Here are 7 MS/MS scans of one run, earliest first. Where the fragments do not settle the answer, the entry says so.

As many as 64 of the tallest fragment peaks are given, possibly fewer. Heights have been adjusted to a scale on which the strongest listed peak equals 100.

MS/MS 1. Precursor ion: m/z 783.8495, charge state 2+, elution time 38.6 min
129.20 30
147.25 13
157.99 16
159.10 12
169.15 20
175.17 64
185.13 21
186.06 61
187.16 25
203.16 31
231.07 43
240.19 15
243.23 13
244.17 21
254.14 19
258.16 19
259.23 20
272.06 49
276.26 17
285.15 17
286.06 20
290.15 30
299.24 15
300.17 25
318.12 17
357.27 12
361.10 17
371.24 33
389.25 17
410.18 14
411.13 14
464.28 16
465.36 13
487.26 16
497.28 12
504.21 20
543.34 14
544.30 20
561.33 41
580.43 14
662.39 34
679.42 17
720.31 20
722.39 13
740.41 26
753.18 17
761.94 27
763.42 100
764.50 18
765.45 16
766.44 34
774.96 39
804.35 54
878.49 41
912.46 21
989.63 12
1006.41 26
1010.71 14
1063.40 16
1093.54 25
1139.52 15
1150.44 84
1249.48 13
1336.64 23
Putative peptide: M(+15.99)T(-18.01)SVGSQDTTGPMTR
P(correct): 85%
Alternative assignments: M(+15.99)TS(-18.01)VGSQDTTGPMTR, 5%
Fragment ions (best match):
129.20 30 unknown
147.25 13 unknown
157.99 16 unknown
159.10 12 unknown
169.15 20 unknown
175.17 64 y1
185.13 21 unknown
186.06 61 unknown
187.16 25 unknown
203.16 31 a2
231.07 43 b2
240.19 15 unknown
243.23 13 unknown
244.17 21 unknown
254.14 19 unknown
258.16 19 y2-H2O
259.23 20 y2-NH3
272.06 49 unknown
276.26 17 y2
285.15 17 unknown
286.06 20 unknown
290.15 30 a3
299.24 15 unknown
300.17 25 b3-H2O
318.12 17 b3
357.27 12 unknown
361.10 17 unknown
371.24 33 unknown
389.25 17 a4 or y3-H2O
410.18 14 unknown
411.13 14 unknown
464.28 16 unknown
465.36 13 unknown
487.26 16 y4-NH3
497.28 12 unknown
504.21 20 y4
543.34 14 y5-H2O or b6-H2O
544.30 20 y5-NH3
561.33 41 y5
580.43 14 unknown
662.39 34 y6
679.42 17 unknown
720.31 20 unknown
722.39 13 unknown
740.41 26 unknown
753.18 17 unknown
761.94 27 unknown
763.42 100 y7
764.50 18 y7 13C
765.45 16 unknown
766.44 34 unknown
774.96 39 p-H2O 2+
804.35 54 b8
878.49 41 y8
912.46 21 unknown
989.63 12 unknown
1006.41 26 b10 or y9
1010.71 14 unknown
1063.40 16 b11
1093.54 25 y10
1139.52 15 unknown
1150.44 84 y11
1249.48 13 y12
1336.64 23 y13

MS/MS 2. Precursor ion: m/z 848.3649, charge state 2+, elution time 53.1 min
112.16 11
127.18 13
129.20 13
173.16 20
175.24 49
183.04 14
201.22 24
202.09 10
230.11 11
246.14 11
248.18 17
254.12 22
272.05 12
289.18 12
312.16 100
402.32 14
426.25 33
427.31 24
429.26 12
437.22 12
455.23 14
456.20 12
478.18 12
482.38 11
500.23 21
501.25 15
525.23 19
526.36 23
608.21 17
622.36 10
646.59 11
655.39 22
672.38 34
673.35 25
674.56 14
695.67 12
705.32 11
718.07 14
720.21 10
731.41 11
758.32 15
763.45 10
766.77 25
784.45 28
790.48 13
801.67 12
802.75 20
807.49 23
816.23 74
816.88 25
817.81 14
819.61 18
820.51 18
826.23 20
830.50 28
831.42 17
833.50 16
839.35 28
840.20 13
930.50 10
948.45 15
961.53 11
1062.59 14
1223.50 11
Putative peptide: EAANSC(+57.02)DQFFVN(+0.98)HR
P(correct): 60%
Alternative assignments: EAANSC(+57.02)DQ(+0.98)FFVNHR, 30%; EAAN(+0.98)SC(+57.02)DQFFVNHR, 5%
Fragment ions (best match):
112.16 11 unknown
127.18 13 unknown
129.20 13 unknown
173.16 20 a2
175.24 49 y1
183.04 14 unknown
201.22 24 b2
202.09 10 unknown
230.11 11 unknown
246.14 11 unknown
248.18 17 unknown
254.12 22 b3-H2O
272.05 12 unknown
289.18 12 unknown
312.16 100 y2
402.32 14 unknown
426.25 33 unknown
427.31 24 y3
429.26 12 unknown
437.22 12 unknown
455.23 14 b5-H2O
456.20 12 unknown
478.18 12 unknown
482.38 11 unknown
500.23 21 unknown
501.25 15 unknown
525.23 19 unknown
526.36 23 y4
608.21 17 unknown
622.36 10 unknown
646.59 11 unknown
655.39 22 y5-H2O
672.38 34 unknown
673.35 25 unknown
674.56 14 unknown
695.67 12 unknown
705.32 11 unknown
718.07 14 unknown
720.21 10 unknown
731.41 11 b7-NH3
758.32 15 unknown
763.45 10 unknown
766.77 25 unknown
784.45 28 unknown
790.48 13 unknown
801.67 12 unknown
802.75 20 unknown
807.49 23 unknown
816.23 74 unknown
816.88 25 unknown
817.81 14 unknown
819.61 18 unknown
820.51 18 y6
826.23 20 unknown
830.50 28 unknown
831.42 17 unknown
833.50 16 unknown
839.35 28 p-H2O 2+
840.20 13 unknown
930.50 10 unknown
948.45 15 y7
961.53 11 unknown
1062.59 14 unknown
1223.50 11 y9

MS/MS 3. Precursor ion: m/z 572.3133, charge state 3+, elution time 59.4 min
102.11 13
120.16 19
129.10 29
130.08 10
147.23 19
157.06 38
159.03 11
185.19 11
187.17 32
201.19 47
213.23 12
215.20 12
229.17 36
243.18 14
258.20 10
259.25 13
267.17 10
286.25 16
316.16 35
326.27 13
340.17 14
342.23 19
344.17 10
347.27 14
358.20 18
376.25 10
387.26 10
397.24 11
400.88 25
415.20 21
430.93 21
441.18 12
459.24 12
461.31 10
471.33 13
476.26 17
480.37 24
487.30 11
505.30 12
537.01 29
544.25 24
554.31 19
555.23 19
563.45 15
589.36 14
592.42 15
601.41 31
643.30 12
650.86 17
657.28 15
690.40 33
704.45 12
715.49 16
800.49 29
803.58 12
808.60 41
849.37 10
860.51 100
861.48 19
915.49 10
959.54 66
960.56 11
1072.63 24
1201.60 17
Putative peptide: VGEEVEIVGIK(+57.02)ETQK
P(correct): 90%
Alternative assignments: none
Fragment ions:
102.11 13 unknown
120.16 19 unknown
129.10 29 a2 or y1-H2O
130.08 10 unknown
147.23 19 y1
157.06 38 b2
159.03 11 unknown
185.19 11 unknown
187.17 32 unknown
201.19 47 unknown
213.23 12 unknown
215.20 12 unknown
229.17 36 unknown
243.18 14 unknown
258.20 10 a3 or y2-NH3
259.25 13 unknown
267.17 10 unknown
286.25 16 b3
316.16 35 unknown
326.27 13 unknown
340.17 14 unknown
342.23 19 unknown
344.17 10 unknown
347.27 14 unknown
358.20 18 y3-H2O or y9 3+
376.25 10 y3
387.26 10 unknown
397.24 11 b4-H2O
400.88 25 unknown
415.20 21 b4
430.93 21 y7 2+
441.18 12 unknown
459.24 12 unknown
461.31 10 unknown
471.33 13 unknown
476.26 17 unknown
480.37 24 y8 2+
487.30 11 y4-H2O
505.30 12 y4
537.01 29 y9 2+
544.25 24 unknown
554.31 19 unknown
555.23 19 unknown
563.45 15 unknown
589.36 14 unknown
592.42 15 unknown
601.41 31 y10 2+
643.30 12 b6
650.86 17 y11 2+
657.28 15 unknown
690.40 33 y5
704.45 12 unknown
715.49 16 y12 2+
800.49 29 unknown
803.58 12 y6
808.60 41 y14 2+
849.37 10 unknown
860.51 100 y7
861.48 19 y7 13C
915.49 10 unknown
959.54 66 y8
960.56 11 y8 13C
1072.63 24 y9
1201.60 17 y10

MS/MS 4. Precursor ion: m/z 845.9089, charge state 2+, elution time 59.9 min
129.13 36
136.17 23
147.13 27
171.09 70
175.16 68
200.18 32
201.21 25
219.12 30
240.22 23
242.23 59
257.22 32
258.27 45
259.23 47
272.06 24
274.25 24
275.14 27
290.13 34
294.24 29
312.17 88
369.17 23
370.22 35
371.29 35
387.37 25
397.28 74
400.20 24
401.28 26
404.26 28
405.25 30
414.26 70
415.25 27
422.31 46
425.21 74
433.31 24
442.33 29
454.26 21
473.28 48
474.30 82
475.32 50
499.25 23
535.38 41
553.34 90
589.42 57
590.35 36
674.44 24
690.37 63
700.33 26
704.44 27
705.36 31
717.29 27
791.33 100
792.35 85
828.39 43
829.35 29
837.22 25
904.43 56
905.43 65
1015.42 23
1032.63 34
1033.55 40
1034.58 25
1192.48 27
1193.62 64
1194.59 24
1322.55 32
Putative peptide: LGAQ(+0.98)QC(+57.02)QLSDDSLVR
P(correct): 50%
Alternative assignments: LGAQQ(+0.98)C(+57.02)QLSDDSLVR, 35%; LGAQQC(+57.02)Q(+0.98)LSDDSLVR, 10%
Fragment ions (best match):
129.13 36 unknown
136.17 23 unknown
147.13 27 unknown
171.09 70 b2
175.16 68 y1
200.18 32 unknown
201.21 25 unknown
219.12 30 unknown
240.22 23 unknown
242.23 59 b3
257.22 32 unknown
258.27 45 unknown
259.23 47 unknown
272.06 24 unknown
274.25 24 y2
275.14 27 unknown
290.13 34 unknown
294.24 29 unknown
312.17 88 unknown
369.17 23 y3-H2O
370.22 35 unknown
371.29 35 b4
387.37 25 y3 or y7-H2O 2+
397.28 74 unknown
400.20 24 unknown
401.28 26 unknown
404.26 28 unknown
405.25 30 unknown
414.26 70 unknown
415.25 27 unknown
422.31 46 unknown
425.21 74 unknown
433.31 24 unknown
442.33 29 unknown
454.26 21 unknown
473.28 48 unknown
474.30 82 y4
475.32 50 unknown
499.25 23 b5
535.38 41 unknown
553.34 90 unknown
589.42 57 y5
590.35 36 unknown
674.44 24 unknown
690.37 63 unknown
700.33 26 unknown
704.44 27 y6
705.36 31 unknown
717.29 27 unknown
791.33 100 y7
792.35 85 unknown
828.39 43 unknown
829.35 29 unknown
837.22 25 p-H2O 2+
904.43 56 y8
905.43 65 unknown
1015.42 23 y9-NH3
1032.63 34 y9
1033.55 40 unknown
1034.58 25 unknown
1192.48 27 y10
1193.62 64 unknown
1194.59 24 unknown
1322.55 32 unknown

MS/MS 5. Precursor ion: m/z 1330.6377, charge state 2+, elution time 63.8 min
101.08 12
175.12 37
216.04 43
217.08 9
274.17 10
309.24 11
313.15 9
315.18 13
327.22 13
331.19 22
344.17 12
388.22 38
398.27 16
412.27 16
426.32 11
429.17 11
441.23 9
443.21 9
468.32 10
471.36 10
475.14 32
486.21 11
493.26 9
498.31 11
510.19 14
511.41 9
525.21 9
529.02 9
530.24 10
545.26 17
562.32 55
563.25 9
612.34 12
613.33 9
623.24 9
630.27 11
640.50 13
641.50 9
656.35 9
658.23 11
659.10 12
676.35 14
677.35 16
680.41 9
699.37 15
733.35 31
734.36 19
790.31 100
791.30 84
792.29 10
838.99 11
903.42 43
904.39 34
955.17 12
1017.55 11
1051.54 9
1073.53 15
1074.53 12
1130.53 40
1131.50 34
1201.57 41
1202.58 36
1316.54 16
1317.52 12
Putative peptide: SQQSGGLGGSGGLGGGSN(+0.98)AGGLLGGNSSGGVR
P(correct): 25%
Alternative assignments: SQQSGGLGGSGGLGGGSNAGGLLGGN(+0.98)SSGGVR, 15%
Fragment ions (best match):
101.08 12 unknown
175.12 37 y1
216.04 43 b2
217.08 9 unknown
274.17 10 y2
309.24 11 unknown
313.15 9 y3-H2O
315.18 13 unknown
327.22 13 b3-NH3
331.19 22 y3
344.17 12 b3
388.22 38 y4
398.27 16 unknown
412.27 16 unknown
426.32 11 unknown
429.17 11 unknown
441.23 9 unknown
443.21 9 unknown
468.32 10 unknown
471.36 10 unknown
475.14 32 y5
486.21 11 unknown
493.26 9 unknown
498.31 11 unknown
510.19 14 unknown
511.41 9 unknown
525.21 9 unknown
529.02 9 unknown
530.24 10 unknown
545.26 17 b6 or y6-NH3
562.32 55 y6
563.25 9 y6 13C
612.34 12 unknown
613.33 9 unknown
623.24 9 unknown
630.27 11 a7
640.50 13 unknown
641.50 9 unknown
656.35 9 unknown
658.23 11 b7
659.10 12 unknown
676.35 14 y7
677.35 16 unknown
680.41 9 unknown
699.37 15 unknown
733.35 31 y8
734.36 19 y8 13C
790.31 100 y9
791.30 84 unknown
792.29 10 unknown
838.99 11 unknown
903.42 43 y10
904.39 34 unknown
955.17 12 unknown
1017.55 11 unknown
1051.54 9 unknown
1073.53 15 y12
1074.53 12 y12 13C
1130.53 40 y13
1131.50 34 y13 13C
1201.57 41 y14
1202.58 36 y14 13C
1316.54 16 y15
1317.52 12 y15 13C

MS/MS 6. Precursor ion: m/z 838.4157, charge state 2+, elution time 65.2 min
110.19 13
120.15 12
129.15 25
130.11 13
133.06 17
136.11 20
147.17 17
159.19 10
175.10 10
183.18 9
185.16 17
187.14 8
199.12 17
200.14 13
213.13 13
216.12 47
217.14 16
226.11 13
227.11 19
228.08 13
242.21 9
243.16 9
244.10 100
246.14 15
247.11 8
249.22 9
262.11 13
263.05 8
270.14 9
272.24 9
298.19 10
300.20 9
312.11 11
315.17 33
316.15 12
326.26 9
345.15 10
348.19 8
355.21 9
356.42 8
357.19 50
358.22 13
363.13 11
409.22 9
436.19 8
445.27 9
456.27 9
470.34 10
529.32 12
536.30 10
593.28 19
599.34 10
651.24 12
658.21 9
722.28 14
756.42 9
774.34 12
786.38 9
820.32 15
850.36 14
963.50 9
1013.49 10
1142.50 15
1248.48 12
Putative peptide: DQLLENLQEGM(+15.99)E(+14.02)VK
P(correct): 90%
Alternative assignments: none
Fragment ions:
110.19 13 unknown
120.15 12 unknown
129.15 25 y1-H2O
130.11 13 unknown
133.06 17 unknown
136.11 20 unknown
147.17 17 y1
159.19 10 unknown
175.10 10 unknown
183.18 9 unknown
185.16 17 unknown
187.14 8 unknown
199.12 17 unknown
200.14 13 unknown
213.13 13 unknown
216.12 47 a2
217.14 16 unknown
226.11 13 b2-H2O
227.11 19 b2-NH3
228.08 13 unknown
242.21 9 unknown
243.16 9 unknown
244.10 100 b2
246.14 15 y2
247.11 8 unknown
249.22 9 unknown
262.11 13 unknown
263.05 8 unknown
270.14 9 unknown
272.24 9 unknown
298.19 10 unknown
300.20 9 unknown
312.11 11 unknown
315.17 33 unknown
316.15 12 unknown
326.26 9 unknown
345.15 10 unknown
348.19 8 unknown
355.21 9 unknown
356.42 8 unknown
357.19 50 b3
358.22 13 b3 13C
363.13 11 unknown
409.22 9 unknown
436.19 8 unknown
445.27 9 unknown
456.27 9 unknown
470.34 10 b4
529.32 12 unknown
536.30 10 y4
593.28 19 y5
599.34 10 b5
651.24 12 unknown
658.21 9 unknown
722.28 14 y6
756.42 9 unknown
774.34 12 unknown
786.38 9 unknown
820.32 15 unknown
850.36 14 y7
963.50 9 y8
1013.49 10 unknown
1142.50 15 unknown
1248.48 12 unknown

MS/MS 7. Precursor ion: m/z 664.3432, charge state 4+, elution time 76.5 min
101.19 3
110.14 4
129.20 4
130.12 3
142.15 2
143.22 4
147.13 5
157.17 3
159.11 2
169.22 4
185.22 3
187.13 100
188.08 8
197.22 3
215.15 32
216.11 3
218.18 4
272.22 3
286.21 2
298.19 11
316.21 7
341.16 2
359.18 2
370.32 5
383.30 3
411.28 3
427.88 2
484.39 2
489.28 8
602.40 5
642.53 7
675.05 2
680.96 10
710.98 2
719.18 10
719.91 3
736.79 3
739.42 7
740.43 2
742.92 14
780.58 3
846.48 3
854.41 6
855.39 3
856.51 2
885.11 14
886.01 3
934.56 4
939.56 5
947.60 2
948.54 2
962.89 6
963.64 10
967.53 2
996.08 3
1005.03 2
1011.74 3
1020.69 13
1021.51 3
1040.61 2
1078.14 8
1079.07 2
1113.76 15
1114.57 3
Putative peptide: TLTIADN(+0.98)GVGMNRDEVIDHLGTIAK
P(correct): 98%
Alternative assignments: none
Fragment ions:
101.19 3 unknown
110.14 4 imm. H
129.20 4 unknown
130.12 3 unknown
142.15 2 unknown
143.22 4 unknown
147.13 5 y1
157.17 3 unknown
159.11 2 unknown
169.22 4 unknown
185.22 3 unknown
187.13 100 a2
188.08 8 unknown
197.22 3 b2-H2O
215.15 32 b2
216.11 3 unknown
218.18 4 y2
272.22 3 unknown
286.21 2 unknown
298.19 11 b3-H2O
316.21 7 b3
341.16 2 unknown
359.18 2 unknown
370.32 5 unknown
383.30 3 unknown
411.28 3 b4-H2O
427.88 2 unknown
484.39 2 unknown
489.28 8 y5
602.40 5 y6
642.53 7 unknown
675.05 2 unknown
680.96 10 y19 3+
710.98 2 unknown
719.18 10 y20 3+
719.91 3 unknown
736.79 3 unknown
739.42 7 y7
740.43 2 y7 13C
742.92 14 y21 3+
780.58 3 unknown
846.48 3 unknown
854.41 6 y8
855.39 3 y8 13C
856.51 2 unknown
885.11 14 y16 2+
886.01 3 unknown
934.56 4 y17 2+
939.56 5 unknown
947.60 2 unknown
948.54 2 unknown
962.89 6 unknown
963.64 10 unknown
967.53 2 y9
996.08 3 unknown
1005.03 2 unknown
1011.74 3 unknown
1020.69 13 y19 2+
1021.51 3 unknown
1040.61 2 unknown
1078.14 8 y20 2+
1079.07 2 unknown
1113.76 15 y21 2+
1114.57 3 unknown

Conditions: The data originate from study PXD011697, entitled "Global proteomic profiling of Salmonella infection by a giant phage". The sample originates from Salmonella phage SPN3US. Recorded for this sample: material: cells; medium: M9CA medium with glucose. Protease used: trypsin. The instrument was Orbitrap Fusion Lumos. Fragments were measured at unit resolution, so match them within 0.5 m/z.